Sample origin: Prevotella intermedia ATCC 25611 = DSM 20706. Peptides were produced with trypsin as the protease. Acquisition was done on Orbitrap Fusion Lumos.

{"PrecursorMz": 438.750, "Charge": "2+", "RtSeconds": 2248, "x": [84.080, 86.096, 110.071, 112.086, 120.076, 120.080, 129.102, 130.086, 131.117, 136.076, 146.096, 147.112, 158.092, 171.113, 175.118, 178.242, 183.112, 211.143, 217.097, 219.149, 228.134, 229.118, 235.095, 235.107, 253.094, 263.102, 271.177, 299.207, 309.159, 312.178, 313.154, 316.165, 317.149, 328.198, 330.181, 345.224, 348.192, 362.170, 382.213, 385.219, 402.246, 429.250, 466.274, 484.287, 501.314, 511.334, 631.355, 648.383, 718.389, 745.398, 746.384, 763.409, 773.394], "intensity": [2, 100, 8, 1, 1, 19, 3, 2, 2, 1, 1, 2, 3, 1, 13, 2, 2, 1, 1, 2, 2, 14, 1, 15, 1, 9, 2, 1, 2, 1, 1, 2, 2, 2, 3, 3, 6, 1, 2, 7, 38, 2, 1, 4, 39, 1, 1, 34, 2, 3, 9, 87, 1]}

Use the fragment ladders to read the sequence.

The precursor ion (m/z 438.750, charge 2+) has a neutral mass of 875.485 Da.

Reading the y ions from the C-terminus, with water plus a proton (19.018) as the start:
y1 175.118: +156.100 = R
y3 345.224: +170.106 = perhaps A + V, or G + L/I (order unknown)
y4 402.246: +57.022 = G
y5 501.314: +99.068 = V
y6 648.383: +147.069 = F
y7 763.409: +115.026 = D
Gap from the last y ion to MH+: 113.08 = L/I

So far the sequence reads LDFVG{170.106}R, with masses in place of the unread parts. L is written for L/I.

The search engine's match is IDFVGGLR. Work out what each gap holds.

GL accounts for the 170.106 gap (calc. 170.106).
Its calculated mass is 875.487 Da, and the precursor gives 875.485.

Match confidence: very strong, 99%
Peak labels: [(86.096, "imm(L/I)"), (112.086, "imm(R-NH3)"), (120.080, "imm(F)"), (158.092, "y1-NH3"), (171.113, "internal GL"), (175.118, "y1"), (228.134, "internal GGL"), (229.118, "b2"), (235.107, "internal DF-CO"), (263.102, "internal DF"), (271.177, "y2-NH3"), (328.198, "y3-NH3"), (345.224, "y3"), (348.192, "a3"), (362.170, "internal DFV"), (382.213, "y7²⁺"), (385.219, "y4-NH3"), (402.246, "y4"), (484.287, "y5-NH3"), (501.314, "y5"), (631.355, "y6-NH3"), (648.383, "y6"), (745.398, "y7-H2O"), (746.384, "y7-NH3"), (763.409, "y7")]